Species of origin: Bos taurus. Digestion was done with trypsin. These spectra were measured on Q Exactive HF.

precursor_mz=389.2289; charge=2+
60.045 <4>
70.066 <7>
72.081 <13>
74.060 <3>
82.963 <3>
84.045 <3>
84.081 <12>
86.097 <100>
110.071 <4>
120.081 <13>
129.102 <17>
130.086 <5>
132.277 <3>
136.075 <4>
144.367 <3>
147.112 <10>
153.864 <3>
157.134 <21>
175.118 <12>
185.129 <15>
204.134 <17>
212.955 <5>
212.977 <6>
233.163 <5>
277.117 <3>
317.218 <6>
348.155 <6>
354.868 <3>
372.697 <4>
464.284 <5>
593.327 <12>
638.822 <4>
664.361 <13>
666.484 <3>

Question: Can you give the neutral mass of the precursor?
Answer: 776.443 Da, calculated as (m/z − 1.00728) × 2.

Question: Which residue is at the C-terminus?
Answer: Lysine, K.

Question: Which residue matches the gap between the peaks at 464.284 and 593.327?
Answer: The gap amounts to 129.043; the matching residue is glutamate (E) at residue mass 129.043.

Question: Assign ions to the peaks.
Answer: 147.112 = y1 | 204.134 = y2 | 317.218 = y3 | 464.284 = y4 | 593.327 = y5 | 664.361 = y6 | 185.129 = b2 | 129.102 = y1-H2O | 130.086 = y1-NH3 | 157.134 = a2 | 277.117 = int(EF) | 348.155 = int(AEF) | 84.045 = immonium E-H2O | 84.081 = immonium K-NH3 | 86.097 = immonium L/I | 120.081 = immonium F

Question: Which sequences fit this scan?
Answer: LAEFIGK
Estimated confidence: 99%

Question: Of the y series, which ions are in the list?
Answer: y1, y2, y3, y4, y5 and y6.